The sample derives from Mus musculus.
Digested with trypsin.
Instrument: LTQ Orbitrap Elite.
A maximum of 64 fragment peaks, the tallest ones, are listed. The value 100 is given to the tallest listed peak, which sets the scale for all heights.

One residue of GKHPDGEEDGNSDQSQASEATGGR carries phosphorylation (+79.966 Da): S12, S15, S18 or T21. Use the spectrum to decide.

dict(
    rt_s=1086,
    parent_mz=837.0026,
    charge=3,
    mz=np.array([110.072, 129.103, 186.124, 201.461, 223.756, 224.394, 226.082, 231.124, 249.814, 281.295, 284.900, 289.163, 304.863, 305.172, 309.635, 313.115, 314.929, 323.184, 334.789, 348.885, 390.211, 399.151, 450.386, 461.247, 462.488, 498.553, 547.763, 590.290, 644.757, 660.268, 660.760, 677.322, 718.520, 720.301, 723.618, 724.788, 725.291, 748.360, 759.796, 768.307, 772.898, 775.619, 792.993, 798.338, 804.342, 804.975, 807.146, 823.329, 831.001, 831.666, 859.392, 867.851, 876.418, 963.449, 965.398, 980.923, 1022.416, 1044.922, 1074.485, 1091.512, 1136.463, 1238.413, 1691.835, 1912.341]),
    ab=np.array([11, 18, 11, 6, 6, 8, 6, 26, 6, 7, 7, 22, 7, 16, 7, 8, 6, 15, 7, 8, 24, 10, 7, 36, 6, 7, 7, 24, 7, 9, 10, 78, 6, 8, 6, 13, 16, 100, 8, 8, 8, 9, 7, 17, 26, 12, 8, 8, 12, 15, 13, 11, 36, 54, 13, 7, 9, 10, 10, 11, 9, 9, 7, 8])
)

GKHPDGEEDGNS[+79.9663]DQSQASEATGGR, with S12 as the site. Putting the modification on S12 matches y(10) at 963.449 and y(11) at 1091.512; putting it on S15 does not. Evidence: y(7) at 677.322, y(8) at 748.360 and y(10) at 963.449. Fits S12. Does not fit S18. The evidence from y(7) at 677.322, y(8) at 748.360 and y(10) at 963.449 fits S12 and not T21.

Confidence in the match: almost certain, 99%
Assigned peaks: 110.07 imm H | 186.12 b(2) | 231.12 y(5)++ | 289.16 y(3) | 305.17 b(3)-H2O | 323.18 b(3) | 390.21 y(4) | 399.15 int PDGE | 461.25 y(5) | 590.29 y(6) | 660.76 b(13)-H3PO4++ | 677.32 y(7) | 724.79 b(14)-H3PO4++ | 725.29 b(14)-H3PO4++ M+1 | 748.36 y(8) | 768.31 b(15)-H3PO4++ | 804.34 precursor-H3PO4+++ | 831.00 precursor-H2O+++ | 859.39 y(9)-NH3 | 867.85 b(17)-H3PO4++ | 876.42 y(9) | 963.45 y(10) | 965.40 b(9) | 1022.42 b(10) | 1044.92 y(21)-H3PO4++ | 1074.49 y(11)-NH3 | 1091.51 y(11) | 1136.46 b(11)